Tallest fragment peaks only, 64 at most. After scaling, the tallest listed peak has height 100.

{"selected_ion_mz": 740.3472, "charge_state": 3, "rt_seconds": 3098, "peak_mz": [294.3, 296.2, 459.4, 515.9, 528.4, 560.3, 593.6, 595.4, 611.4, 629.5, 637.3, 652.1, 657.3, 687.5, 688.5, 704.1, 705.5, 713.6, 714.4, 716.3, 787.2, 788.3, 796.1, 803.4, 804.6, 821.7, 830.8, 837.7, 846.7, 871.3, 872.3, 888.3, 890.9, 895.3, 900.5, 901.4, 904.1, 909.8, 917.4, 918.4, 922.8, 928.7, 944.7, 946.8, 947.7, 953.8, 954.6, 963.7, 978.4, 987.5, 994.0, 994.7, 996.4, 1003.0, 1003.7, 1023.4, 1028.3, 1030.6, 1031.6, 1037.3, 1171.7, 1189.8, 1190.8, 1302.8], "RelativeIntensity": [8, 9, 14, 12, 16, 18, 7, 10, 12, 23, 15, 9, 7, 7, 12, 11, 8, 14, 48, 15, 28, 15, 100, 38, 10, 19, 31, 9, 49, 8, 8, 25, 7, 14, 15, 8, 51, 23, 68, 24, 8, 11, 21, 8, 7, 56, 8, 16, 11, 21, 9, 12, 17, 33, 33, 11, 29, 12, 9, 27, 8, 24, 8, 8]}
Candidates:
1. LTVVDTPGYGDAINSRDC[+47.9847]FK, 85%
Modifications: trioxidation on C18; Elemental formula: C94H147N25O35S; Error: -0.6 ppm; Intensity explained: 68%; Order not shown by the fragments: L1-T2, P7-Y9, D11-A12
Interpreted peaks:
294.3  y2
560.3  y4
716.3  y5
803.4  y6
917.4  y7
459.4  y7²⁺
1030.6  y8
515.9  y8²⁺
637.3  y11²⁺
796.1  y14²⁺
846.7  y15²⁺
904.1  y16²⁺
953.8  y17²⁺
1003.0  y18²⁺
528.4  b5
629.5  b6
946.8  b9
1003.7  b10
1189.8  b12
595.4  b12²⁺
1302.8  b13
652.1  b13²⁺
830.8  b16²⁺
888.3  b17²⁺
963.7  b18²⁺
1037.3  b19²⁺
900.5  y7-NH3
296.2  b3-H2O
611.4  b6-H2O
1171.7  b12-H2O
821.7  b16-H2O²⁺
804.6  y6 isotope
901.4  y7-NH3 isotope
918.4  y7 isotope
1031.6  y8 isotope
1190.8  b12 isotope

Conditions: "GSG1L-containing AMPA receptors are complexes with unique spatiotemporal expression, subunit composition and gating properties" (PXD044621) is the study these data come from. The sample comes from Rattus norvegicus. Sample conditions: material: brain membranes; extract: affinity purified protein complexes, in-gel tryptic digest. Peptides were produced with trypsin as the protease. Spectra were acquired on LTQ Orbitrap Elite. Expect fragment mass errors of up to 0.5 m/z.